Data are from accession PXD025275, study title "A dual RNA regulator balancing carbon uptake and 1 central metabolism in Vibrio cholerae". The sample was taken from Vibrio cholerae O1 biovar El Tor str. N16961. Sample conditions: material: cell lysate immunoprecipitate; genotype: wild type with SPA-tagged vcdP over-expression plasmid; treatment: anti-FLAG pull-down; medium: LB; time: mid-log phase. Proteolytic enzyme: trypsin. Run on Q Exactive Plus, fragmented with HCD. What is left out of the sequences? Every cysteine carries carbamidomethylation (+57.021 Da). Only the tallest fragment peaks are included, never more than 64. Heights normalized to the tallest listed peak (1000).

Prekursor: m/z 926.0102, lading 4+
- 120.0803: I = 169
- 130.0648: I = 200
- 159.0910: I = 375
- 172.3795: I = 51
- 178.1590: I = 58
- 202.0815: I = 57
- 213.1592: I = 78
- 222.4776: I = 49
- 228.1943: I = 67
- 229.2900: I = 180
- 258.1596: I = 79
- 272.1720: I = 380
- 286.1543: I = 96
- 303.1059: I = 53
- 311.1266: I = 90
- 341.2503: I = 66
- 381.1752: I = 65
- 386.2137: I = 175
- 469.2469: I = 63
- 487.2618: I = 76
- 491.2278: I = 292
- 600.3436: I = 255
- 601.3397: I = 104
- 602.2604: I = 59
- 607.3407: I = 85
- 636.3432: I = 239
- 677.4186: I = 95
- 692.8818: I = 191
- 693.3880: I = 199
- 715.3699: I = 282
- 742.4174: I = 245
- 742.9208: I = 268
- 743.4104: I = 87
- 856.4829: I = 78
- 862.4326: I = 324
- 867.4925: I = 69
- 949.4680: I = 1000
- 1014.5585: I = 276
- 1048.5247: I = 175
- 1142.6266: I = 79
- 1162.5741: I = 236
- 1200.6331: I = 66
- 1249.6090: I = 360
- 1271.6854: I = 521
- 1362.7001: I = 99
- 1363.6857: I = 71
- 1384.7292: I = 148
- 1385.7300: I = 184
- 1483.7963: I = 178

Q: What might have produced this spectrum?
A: IPDPAILFFWALVIVWVSSALLSNVSFDLTNPR
Probability: 99%

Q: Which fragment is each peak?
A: y2 = 272.1720, y3 = 386.2137, y4 = 487.2618, y5 = 600.3436, y6 = 715.3699, y7 = 862.4326, y8 = 949.4680, y9 = 1048.5247, y10 = 1162.5741, y11 = 1249.6090, y12 = 1362.7001, b6 = 607.3407, b8 = 867.4925, b9 = 1014.5585, b10 = 1200.6331, b11 = 1271.6854, y4-H2O = 469.2469, int(SN) = 202.0815, int(LV) = 213.1592, int(VW-CO) = 258.1596, int(VW) = 286.1543, int(PDPA) = 381.1752, imm F = 120.0803, imm W = 159.0910

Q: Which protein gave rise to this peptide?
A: Aminobenzoyl-glutamate transport protein (VC_0863, Q9KTN8), residues 31 to 63.

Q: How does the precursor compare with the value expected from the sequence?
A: Referenced to the computed m/z of 926.0090, the error is +1.3 ppm.